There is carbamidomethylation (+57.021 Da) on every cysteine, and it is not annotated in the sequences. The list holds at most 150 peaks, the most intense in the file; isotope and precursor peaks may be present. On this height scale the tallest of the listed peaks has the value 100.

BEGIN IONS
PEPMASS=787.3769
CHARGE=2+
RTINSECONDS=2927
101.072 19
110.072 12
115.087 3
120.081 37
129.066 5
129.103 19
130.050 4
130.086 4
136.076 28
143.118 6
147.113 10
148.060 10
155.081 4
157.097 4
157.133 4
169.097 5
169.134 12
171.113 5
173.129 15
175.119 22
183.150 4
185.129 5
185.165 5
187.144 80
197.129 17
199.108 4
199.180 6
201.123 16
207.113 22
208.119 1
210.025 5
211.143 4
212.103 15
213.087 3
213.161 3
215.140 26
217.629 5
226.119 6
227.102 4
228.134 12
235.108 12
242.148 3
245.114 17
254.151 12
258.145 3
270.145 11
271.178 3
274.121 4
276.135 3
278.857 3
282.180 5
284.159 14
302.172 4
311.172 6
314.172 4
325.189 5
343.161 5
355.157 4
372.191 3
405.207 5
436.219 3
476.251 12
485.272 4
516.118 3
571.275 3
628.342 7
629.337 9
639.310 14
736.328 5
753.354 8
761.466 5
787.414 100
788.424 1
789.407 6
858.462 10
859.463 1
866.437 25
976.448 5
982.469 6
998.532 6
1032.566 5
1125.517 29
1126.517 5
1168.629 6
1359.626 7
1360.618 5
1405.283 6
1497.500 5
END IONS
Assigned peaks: y1 +E at 148.06, y3 +TR at 405.21, y4 +A at 476.25, y5 +Y at 639.31, y6 +N at 753.35, y7 +L at 866.44, y10 +GSD at 1125.52, y12 +SF at 1359.63, b2 +TL at 215.14, b3 +S at 302.17, y1-18 at 130.05, y6-17 at 736.33, b2-18 at 197.13, b3-18 at 284.16, a2 at 187.14, LS-28 internal at 173.13, LS internal at 201.12, SF-28 internal at 207.11, LN internal at 228.13, SF internal at 235.11, DLN internal at 343.16, Imm-F at 120.08, Imm-Y at 136.08, SF-28 internal 13C at 208.12, y10 13C at 1126.52, y12 13C at 1360.62
Peptide: TLSFGSDLNYATRE - very high
Modified residues: none
Calculated monoisotopic mass: 1572.7420 Da
Explained intensity: 46%
Bonds covered: 9 of 13
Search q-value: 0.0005
Species: Mus musculus
Neutral mass: 1572.739 Da
Termini: one end was not made by the enzyme
Residues whose order the peaks leave open: T1-L2, G5-D7, T12-R13

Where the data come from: Organism of origin: Mus musculus. The study asks whether obesity and type 2 diabetes-like metabolic conditions increase glycation, glycoxidation and carbonylation of proteins in antigen presenting cells. Dendritic cells were isolated from leptin-deficient Ob/Ob mice and age-matched C57BL/6 controls in biological triplicates, and label-free bottom-up proteomics mapped redox-mediated post-translational modifications. Protein cleavage by trypsin. Acquired on Q Exactive HF.